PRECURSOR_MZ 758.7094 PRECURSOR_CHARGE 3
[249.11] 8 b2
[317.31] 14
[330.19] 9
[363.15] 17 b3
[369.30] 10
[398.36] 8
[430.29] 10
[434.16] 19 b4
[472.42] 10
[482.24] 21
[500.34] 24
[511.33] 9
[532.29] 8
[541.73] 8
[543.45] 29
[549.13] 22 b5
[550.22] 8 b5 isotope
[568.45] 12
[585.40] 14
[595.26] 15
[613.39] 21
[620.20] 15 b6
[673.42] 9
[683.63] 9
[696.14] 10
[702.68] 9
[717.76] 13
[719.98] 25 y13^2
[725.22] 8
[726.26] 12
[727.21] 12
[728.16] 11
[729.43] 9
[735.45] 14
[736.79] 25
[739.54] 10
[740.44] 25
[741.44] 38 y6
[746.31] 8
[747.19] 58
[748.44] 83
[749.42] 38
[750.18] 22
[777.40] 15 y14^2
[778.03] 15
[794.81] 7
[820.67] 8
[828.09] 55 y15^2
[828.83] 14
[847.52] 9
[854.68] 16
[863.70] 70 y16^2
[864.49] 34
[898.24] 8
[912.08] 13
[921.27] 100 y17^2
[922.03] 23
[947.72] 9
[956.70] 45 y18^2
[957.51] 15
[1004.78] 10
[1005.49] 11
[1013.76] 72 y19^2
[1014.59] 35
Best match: [-17.0265]-QHNADATDEGAVIVEEAPLRR
Certainty: 0.99
Mods: cyclisation to pyroglutamate on the N-terminus; Calculated mass: 2273.1036 Da; Precursor error: +1.2 ppm; Intensity explained: 38%; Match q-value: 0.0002; Protein match: UspA domain-containing protein (KP509_37G020500, A0A8T2Q752); Position in protein: 200-220; Taxon: Ceratopteris richardii; Precursor neutral mass: 2273.106 Da; Residues whose order the peaks leave open: Q1-H2, E9-E15, E16-R21

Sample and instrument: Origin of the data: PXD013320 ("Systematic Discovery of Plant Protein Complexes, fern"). Sample: Ceratopteris richardii. Recorded for this sample: run type: fraction series; material: frond extract; extract: native extract, size exclusion chromatography. The digesting enzyme was trypsin. Recorded on Orbitrap Fusion. The fragment scans are low resolution (about ±0.5 m/z).